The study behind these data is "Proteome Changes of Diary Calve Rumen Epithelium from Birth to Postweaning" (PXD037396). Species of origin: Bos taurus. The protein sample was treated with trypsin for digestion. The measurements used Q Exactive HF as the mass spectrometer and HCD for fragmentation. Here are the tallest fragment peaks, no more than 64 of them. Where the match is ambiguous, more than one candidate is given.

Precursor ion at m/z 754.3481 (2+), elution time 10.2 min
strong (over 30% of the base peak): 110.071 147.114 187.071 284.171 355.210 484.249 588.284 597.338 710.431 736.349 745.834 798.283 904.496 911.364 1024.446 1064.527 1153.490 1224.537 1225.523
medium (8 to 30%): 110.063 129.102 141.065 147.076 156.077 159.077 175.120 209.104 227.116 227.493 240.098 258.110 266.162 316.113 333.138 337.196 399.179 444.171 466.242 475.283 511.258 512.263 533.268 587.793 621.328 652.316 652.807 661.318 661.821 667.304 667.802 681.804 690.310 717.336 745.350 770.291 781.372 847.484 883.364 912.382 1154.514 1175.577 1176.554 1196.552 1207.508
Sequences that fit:
1. GEEQC[Carbamidomethyl]GHLIEAHK	near certain
Mods: carbamidomethylation on C5 | Formula: C62H98N20O22S | Calculated mass: 1506.6885 Da | Bond coverage: 11 of 12 | Order taken from the database: G1-E2
Fragment assignments:
immonium H 110.071
y1-H2O+ 129.102
y1+ 147.114
a2+ 159.077
b2+ 187.071
internal AH 209.104
internal EQ-H2O 240.098
internal EQ 258.110
y2-H2O+ 266.162
y2+ 284.171
b3+ 316.113
y3-H2O+ 337.196
y3+ 355.210
b4+ 444.171
y4-H2O+ 466.242
y4+ 484.249
y10-H2O++ 587.793
y10-NH3++ 588.284
y5+ 597.338
y11-H2O++ 652.316
y11-NH3++ 652.807
y11++ 661.318
y11++ M+1 661.821
y12-NH3++ 717.336
prec-H2O++ 745.350
prec-NH3++ 745.834
a7+ 770.291
b7+ 798.283
y7+ 847.484
y8+ 904.496
b8+ 911.364
b9+ 1024.446
y9+ 1064.527
b10+ 1153.490
y10-NH3+ 1175.577
b11-NH3+ 1207.508
b11+ 1224.537